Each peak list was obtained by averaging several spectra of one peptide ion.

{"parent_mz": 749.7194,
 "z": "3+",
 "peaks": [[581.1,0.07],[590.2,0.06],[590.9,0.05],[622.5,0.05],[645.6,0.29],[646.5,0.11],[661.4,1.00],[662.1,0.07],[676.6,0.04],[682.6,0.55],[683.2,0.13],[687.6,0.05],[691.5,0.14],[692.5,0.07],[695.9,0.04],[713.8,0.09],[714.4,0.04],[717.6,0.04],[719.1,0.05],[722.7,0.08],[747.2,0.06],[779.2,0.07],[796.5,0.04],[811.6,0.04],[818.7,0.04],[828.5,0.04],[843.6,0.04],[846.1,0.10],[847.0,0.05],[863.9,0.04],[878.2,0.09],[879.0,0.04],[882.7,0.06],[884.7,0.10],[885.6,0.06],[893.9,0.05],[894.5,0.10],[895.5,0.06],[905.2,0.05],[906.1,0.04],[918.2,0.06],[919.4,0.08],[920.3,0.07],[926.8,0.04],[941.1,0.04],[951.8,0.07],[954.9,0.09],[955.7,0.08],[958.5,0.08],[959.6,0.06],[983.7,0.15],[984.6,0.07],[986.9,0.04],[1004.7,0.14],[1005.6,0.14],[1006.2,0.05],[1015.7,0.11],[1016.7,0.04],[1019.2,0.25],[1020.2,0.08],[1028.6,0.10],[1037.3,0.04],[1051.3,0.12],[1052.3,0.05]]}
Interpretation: SDLM[Oxidation]PIREERPTDVVFAGAK
Estimated confidence: confident
Modifications: oxidation on M4; Intensity explained: 27%; Bond coverage: 7 of 19; Protein: Glutathione S-transferase YfcF (yfcF, P77544); Position in protein: 111-130; Order not fixed by the main ion series: S1-D2, L3-E8, E9-R10, P11-D13, F16-G18
Fragment ions:
- y7, 691.5
- y10, 1004.7
- y12++, 645.6
- y18+++, 682.6
- b8, 958.5
- b15++, 878.2
- b18++, 1015.7
- b19++, 1051.3
- y7 M+1, 692.5
- b8 M+1, 959.6

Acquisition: The specimen is from Escherichia coli. Spectra were acquired by CID fragmentation. Expect fragment mass errors of up to 0.5 m/z.